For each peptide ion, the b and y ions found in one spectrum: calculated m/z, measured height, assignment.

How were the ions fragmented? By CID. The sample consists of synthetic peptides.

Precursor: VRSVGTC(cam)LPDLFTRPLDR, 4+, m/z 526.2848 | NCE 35
175.119[1] = y1
202.119[1] = y3++
219.466[1] = y5+++
250.153[1] = b5++
250.645[1] = y4++
253.149[1] = y6+++
256.177[1] = b2
290.146[1] = y2
300.677[1] = b6++
302.171[1] = y7+++
343.209[1] = b3
378.208[1] = y9+++
379.219[1] = y6++
380.692[3] = b7++
410.559[29] = y10+++
437.234[18] = b8++
442.277[1] = b4
448.254[3] = y11+++
452.754[1] = y7++
485.761[1] = b9++
499.299[1] = b5
500.283[1] = y4
501.598[3] = y12+++
509.296[4] = y8++
535.280[1] = y13+++
543.274[1] = b10++
554.287[1] = y14+++
566.809[1] = y9++
567.303[1] = b15+++
587.310[1] = y15+++
599.816[1] = b11++
600.346[2] = b6
604.998[1] = b16+++
615.336[100] = y10++
616.321[19] = y16+++
643.340[1] = b17+++
656.384[1] = y5
668.355[1] = y17+++
671.878[11] = y11++
673.350[3] = b12++
723.874[1] = b13++
751.893[3] = y12++
757.432[1] = y6
760.377[2] = b7
801.925[1] = b14++
802.417[1] = y13++
830.927[1] = y14++
850.451[1] = b15++
873.461[3] = b8
880.462[1] = y15++
904.500[1] = y7
1017.584[1] = y8

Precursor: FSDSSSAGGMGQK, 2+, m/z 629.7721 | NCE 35
235.108[15] = b2
275.171[2] = y2
289.142[1] = y6++
332.193[32] = y3
350.135[12] = b3
368.176[1] = y8++
411.692[1] = y9++
437.167[21] = b4
455.208[2] = y10++
463.233[9] = y4
512.722[13] = y11++
520.255[25] = y5
524.199[13] = b5
556.238[10] = y12++
577.276[100] = y6
648.313[53] = y7
682.268[19] = b7
735.345[84] = y8
739.289[6] = b8
796.311[3] = b9
822.377[62] = y9
909.409[49] = y10
927.351[12] = b10
984.373[3] = b11
1024.436[65] = y11
1111.468[13] = y12
1112.431[17] = b12

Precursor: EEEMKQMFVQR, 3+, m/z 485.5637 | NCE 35
152.092[1] = y2++
175.119[4] = y1
201.627[7] = y3++
259.092[2] = b2
275.161[24] = y4++
303.178[32] = y2
324.139[1] = b5++
340.681[9] = y5++
388.135[3] = b3
388.168[3] = b6++
402.246[100] = y3
404.710[5] = y6++
453.688[4] = b7++
468.758[41] = y7++
519.176[30] = b4
527.223[3] = b8++
534.278[20] = y8++
549.314[73] = y4
576.757[1] = b9++
598.799[13] = y9++
647.271[3] = b5
663.321[1] = y10++
680.355[13] = y5
775.329[1] = b6
808.413[1] = y6
906.370[1] = b7
936.508[1] = y7
1053.438[1] = b8

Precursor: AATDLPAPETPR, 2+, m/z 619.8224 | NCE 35
175.119[1] = y1
244.129[1] = b3
272.172[2] = y2
335.680[1] = y6++
359.156[3] = b4
373.219[3] = y3
384.206[1] = y7++
440.748[2] = y8++
472.240[48] = b5
498.261[1] = y9++
502.262[1] = y4
548.785[4] = y10++
569.293[2] = b6
584.304[1] = y11++
599.315[16] = y5
640.330[6] = b7
670.352[2] = y6
737.383[1] = b8
767.405[100] = y7
866.425[3] = b9
880.489[4] = y8
967.473[2] = b10
995.516[2] = y9
1064.526[1] = b11
1096.563[1] = y10

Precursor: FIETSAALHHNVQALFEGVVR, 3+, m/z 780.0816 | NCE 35
261.160[4] = b2
274.187[1] = y2
280.164[1] = y5++
373.256[1] = y3
390.202[2] = b3
410.240[1] = y7++
430.277[8] = y4
491.250[1] = b4
509.788[1] = y9++
559.320[9] = y5
559.322[9] = y10++
578.282[1] = b5
611.304[14] = b11++
616.343[1] = y11++
649.319[1] = b6
660.838[24] = b12++
684.873[7] = y12++
706.388[23] = y6
720.356[1] = b7
724.868[18] = b13++
753.402[14] = y13++
760.386[37] = b14++
816.928[24] = b15++
819.472[14] = y7
833.440[1] = b8
845.463[19] = y15++
880.981[24] = y16++
890.462[27] = b16++
890.509[27] = y8
924.497[27] = y17++
954.984[13] = b17++
970.499[3] = b9
975.021[43] = y18++
1018.568[22] = y9
1033.029[4] = b19++
1039.542[100] = y19++
1082.563[2] = b20++
1096.085[4] = y20++
1107.558[2] = b10
1117.636[5] = y10
1221.601[1] = b11
1231.679[2] = y11
1320.670[1] = b12
1368.738[1] = y12
1448.728[1] = b13
1505.797[1] = y13
1519.765[1] = b14

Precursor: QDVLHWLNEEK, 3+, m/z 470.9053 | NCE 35
147.113[8] = y1
203.103[1] = y3++
244.093[7] = b2
260.124[19] = y4++
276.155[43] = y2
297.156[6] = b5++
316.666[1] = y5++
343.161[5] = b3
390.195[24] = b6++
405.198[7] = y3
409.706[17] = y6++
446.737[10] = b7++
456.245[15] = b4
478.235[62] = y7++
503.759[2] = b8++
519.241[59] = y4
534.777[100] = y8++
568.280[34] = b9++
584.311[50] = y9++
593.304[7] = b5
632.325[27] = y5
632.801[27] = b10++
641.825[24] = y10++
779.383[1] = b6
818.404[20] = y6
892.468[1] = b7
955.463[1] = y7